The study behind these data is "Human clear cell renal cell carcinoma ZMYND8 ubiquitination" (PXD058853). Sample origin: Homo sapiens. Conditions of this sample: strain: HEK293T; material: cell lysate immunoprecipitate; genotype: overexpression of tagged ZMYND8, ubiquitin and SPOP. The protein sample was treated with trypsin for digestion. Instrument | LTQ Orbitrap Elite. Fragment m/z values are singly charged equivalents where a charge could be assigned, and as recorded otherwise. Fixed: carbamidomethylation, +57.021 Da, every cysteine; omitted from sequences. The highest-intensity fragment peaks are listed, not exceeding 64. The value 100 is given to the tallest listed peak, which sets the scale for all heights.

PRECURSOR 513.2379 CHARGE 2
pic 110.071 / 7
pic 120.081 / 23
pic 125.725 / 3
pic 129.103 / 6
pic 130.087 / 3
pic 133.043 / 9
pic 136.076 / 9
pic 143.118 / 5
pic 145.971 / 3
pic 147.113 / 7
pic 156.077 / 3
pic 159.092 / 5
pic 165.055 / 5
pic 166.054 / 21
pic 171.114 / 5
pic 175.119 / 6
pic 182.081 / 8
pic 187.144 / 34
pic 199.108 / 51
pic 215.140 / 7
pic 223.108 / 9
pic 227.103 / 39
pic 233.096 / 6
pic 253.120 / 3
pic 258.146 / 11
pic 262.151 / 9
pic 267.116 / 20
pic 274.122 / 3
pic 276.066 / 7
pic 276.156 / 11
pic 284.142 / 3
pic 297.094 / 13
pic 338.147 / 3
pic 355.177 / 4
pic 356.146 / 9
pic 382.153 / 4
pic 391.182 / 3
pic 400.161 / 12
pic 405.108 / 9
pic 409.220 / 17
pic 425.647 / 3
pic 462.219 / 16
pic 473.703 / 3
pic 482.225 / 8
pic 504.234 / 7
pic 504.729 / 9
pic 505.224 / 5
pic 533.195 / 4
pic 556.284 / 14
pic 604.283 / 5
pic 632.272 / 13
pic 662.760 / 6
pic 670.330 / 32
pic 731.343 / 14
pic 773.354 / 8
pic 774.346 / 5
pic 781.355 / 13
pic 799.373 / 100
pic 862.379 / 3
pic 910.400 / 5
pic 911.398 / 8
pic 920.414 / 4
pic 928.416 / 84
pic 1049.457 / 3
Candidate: PEENFFSR
Probability: 99%
Molecular formula: C46H64N12O15 | Calculated monoisotopic mass: 1024.4614 Da | Explained intensity: 54% | Backbone bonds with an ion: 7 of 7 | Source protein: Regulator of nonsense transcripts 2 (UPF2, Q9HAU5) | Taxon: Homo sapiens | Precursor neutral mass: 1024.461 Da
Annotated peaks:
120.081 immonium F
175.119 y1
199.108 a2
227.103 b2
262.151 y2
356.146 b3
391.182 y6-18^2
409.220 y3
504.234 p-18^2
504.729 p-17^2
556.284 y4
670.330 y5
781.355 y6-18
799.373 y6
910.400 y7-18
911.398 y7-17
928.416 y7